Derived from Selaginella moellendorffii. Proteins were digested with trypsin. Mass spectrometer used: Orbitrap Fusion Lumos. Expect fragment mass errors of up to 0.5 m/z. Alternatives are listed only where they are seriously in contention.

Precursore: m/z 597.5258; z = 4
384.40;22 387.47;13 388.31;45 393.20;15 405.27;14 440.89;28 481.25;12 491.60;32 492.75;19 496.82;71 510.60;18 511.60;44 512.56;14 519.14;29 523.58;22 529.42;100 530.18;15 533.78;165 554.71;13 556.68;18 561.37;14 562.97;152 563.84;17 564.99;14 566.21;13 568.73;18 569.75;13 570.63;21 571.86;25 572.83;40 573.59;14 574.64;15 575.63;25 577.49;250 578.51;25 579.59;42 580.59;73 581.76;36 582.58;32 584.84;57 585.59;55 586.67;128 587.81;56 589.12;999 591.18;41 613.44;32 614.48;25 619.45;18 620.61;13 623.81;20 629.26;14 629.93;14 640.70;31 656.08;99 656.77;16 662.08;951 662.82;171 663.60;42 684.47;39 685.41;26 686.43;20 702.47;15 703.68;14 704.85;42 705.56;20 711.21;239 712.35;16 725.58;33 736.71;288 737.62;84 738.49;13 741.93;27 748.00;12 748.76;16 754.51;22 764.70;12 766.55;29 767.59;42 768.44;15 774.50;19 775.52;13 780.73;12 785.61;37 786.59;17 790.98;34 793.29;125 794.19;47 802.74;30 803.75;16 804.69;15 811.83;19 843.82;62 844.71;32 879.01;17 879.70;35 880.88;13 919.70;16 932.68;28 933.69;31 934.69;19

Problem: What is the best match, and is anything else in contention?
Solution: QEFPEATIM[+15.9949]RPASM[+15.9949]FGYHDK (confident, 98%)

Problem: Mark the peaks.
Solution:
* 662.82 = y11(2+)
* 736.71 = y12(2+)
* 793.29 = y13(2+)
* 562.97 = y14(3+)
* 586.67 = y15(3+)
* 662.08 = y17(3+)

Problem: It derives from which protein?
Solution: NAD-dependent epimerase/dehydratase domain-containing protein (SELMODRAFT_89106, D8RBQ2), residues 177 to 196; number of other genes with the same peptide: 1.

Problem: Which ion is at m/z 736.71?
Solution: The peak at m/z 736.71 comes from y12(2+), that is, the last 12 residues (MRPASMFGYHDK), charge 2+.

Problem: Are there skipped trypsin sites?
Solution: No, none.